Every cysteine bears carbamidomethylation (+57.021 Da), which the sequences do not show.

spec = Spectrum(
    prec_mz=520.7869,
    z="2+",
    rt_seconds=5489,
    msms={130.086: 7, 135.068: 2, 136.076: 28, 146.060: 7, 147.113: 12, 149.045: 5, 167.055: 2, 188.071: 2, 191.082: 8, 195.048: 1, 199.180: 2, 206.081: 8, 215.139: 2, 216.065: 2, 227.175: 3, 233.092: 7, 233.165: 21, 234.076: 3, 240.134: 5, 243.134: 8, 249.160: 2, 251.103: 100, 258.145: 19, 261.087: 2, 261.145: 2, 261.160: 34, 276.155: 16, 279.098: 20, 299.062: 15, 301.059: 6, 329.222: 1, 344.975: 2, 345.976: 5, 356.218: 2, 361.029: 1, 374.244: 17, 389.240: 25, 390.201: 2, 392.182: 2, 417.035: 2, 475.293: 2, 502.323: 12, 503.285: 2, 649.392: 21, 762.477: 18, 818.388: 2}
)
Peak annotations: 147.113 y1 +K | 276.155 y2 +E | 389.240 y3 +L | 502.323 y4 +I | 649.392 y5 +F | 762.477 y6 +L | 279.098 b2 +DY | 392.182 b3 +L | 130.086 y1-NH3 | 258.145 y2-H2O | 261.087 b2-H2O | 251.103 a2 | 199.180 internal-IL-CO | 215.139 internal-LE-CO | 227.175 internal-IL | 233.165 internal-LF-CO | 243.134 internal-LE | 261.160 internal-LF | 356.218 internal-ILE | 374.244 internal-LFI | 503.285 internal-FILE | 136.076 imm Y
Best candidate: DYLFILEK (98%)
Formula: C51H77N9O14
Theoretical neutral mass: 1039.5590 Da
Intensity explained: 80%
Backbone bonds with an ion: 6 of 7
Measured neutral mass: 1039.559 Da

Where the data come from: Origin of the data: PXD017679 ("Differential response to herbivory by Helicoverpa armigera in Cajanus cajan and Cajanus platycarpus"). The sample analysed here came from Cajanus cajan. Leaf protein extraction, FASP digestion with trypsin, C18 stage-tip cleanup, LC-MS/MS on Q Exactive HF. Recorded for this sample: material: leaf. Enzyme used for proteolysis: trypsin. Data acquired on Q Exactive HF.